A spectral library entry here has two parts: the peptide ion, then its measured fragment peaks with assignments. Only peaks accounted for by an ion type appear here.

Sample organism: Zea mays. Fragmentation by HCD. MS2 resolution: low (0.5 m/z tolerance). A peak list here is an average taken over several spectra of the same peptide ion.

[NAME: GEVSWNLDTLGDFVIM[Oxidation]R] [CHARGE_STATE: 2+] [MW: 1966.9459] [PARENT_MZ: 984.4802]
#Ion m/z	Abundance	Annotation
175.14	42	y1
187.08	66	b2
355.19	29	b4-18
373.25	26	b4
435.31	37	y3
541.33	22	b5-18
656.38	23	b6-17
681.46	64	y5
796.57	22	y6
853.47	100	y7
854.49	36	y7 isotope
966.64	40	y8
1067.66	52	y9
1182.64	98	y10
1183.68	39	y10 isotope
1295.79	47	y11
1296.73	27	y11 isotope
1409.76	57	y12
1410.83	27	y12 isotope
Confidence: 99%